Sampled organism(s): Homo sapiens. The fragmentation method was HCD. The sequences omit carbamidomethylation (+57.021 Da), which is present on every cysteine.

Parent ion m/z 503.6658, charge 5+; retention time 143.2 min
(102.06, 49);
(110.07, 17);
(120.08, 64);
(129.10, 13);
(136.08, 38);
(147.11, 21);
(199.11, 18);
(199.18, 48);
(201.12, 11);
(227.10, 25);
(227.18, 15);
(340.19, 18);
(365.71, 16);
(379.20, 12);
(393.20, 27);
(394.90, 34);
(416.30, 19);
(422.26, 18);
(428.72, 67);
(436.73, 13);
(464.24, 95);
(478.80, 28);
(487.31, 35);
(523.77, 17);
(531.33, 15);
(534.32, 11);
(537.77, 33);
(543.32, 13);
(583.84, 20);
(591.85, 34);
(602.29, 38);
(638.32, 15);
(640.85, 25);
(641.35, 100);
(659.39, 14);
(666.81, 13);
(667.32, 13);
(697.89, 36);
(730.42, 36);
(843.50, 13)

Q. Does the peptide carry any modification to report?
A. None.

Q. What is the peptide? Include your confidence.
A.
1) MVRGGHFAAFEEPELLAQDIRK | high

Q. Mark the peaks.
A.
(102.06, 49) [imm. E];
(110.07, 17) [imm. H];
(120.08, 64) [imm. F];
(129.10, 13) [y1-H2O];
(136.08, 38) [unassigned];
(147.11, 21) [y1];
(199.11, 18) [int(EP-CO)];
(199.18, 48) [int(LL-CO)];
(201.12, 11) [unassigned];
(227.10, 25) [int(EP)];
(227.18, 15) [int(LL)];
(340.19, 18) [int(PEL)];
(365.71, 16) [y6++];
(379.20, 12) [unassigned];
(393.20, 27) [b7++];
(394.90, 34) [y10+++];
(416.30, 19) [y3];
(422.26, 18) [y7++];
(428.72, 67) [b8++];
(436.73, 13) [unassigned];
(464.24, 95) [b9++];
(478.80, 28) [y8++];
(487.31, 35) [unassigned];
(523.77, 17) [unassigned];
(531.33, 15) [y4];
(534.32, 11) [y9-H2O++];
(537.77, 33) [b10++];
(543.32, 13) [y9++];
(583.84, 20) [unassigned];
(591.85, 34) [y10++];
(602.29, 38) [b11++];
(638.32, 15) [b6];
(640.85, 25) [unassigned];
(641.35, 100) [unassigned];
(659.39, 14) [y5];
(666.81, 13) [b12++];
(667.32, 13) [b12++ isotope];
(697.89, 36) [unassigned];
(730.42, 36) [y6];
(843.50, 13) [y7]